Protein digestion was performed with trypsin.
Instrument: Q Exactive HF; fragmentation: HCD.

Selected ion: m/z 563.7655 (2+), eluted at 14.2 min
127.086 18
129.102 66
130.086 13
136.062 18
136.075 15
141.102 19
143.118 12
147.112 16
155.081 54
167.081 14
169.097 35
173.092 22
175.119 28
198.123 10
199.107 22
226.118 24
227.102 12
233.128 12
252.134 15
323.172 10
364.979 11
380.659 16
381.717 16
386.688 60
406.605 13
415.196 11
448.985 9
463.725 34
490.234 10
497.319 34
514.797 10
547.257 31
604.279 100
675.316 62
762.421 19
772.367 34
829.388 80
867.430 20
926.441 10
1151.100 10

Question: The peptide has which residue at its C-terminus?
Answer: Arginine (R).

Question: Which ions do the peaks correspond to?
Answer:
175.119,y1 +R
490.234,y6
547.257,y7 +G
604.279,y8 +G
675.316,y9 +A
772.367,y10 +P
386.688,y10 2+
829.388,y11 +G
415.196,y11 2+
926.441,y12 +P
463.725,y12 2+
173.092,a2
127.086,internal PG-CO
141.102,internal AP-CO
155.081,internal PG
169.097,internal AP
226.118,internal APG
252.134,internal PGP
323.172,internal APGP

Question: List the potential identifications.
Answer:
1) EAPGPAGGGGGGSR (99%)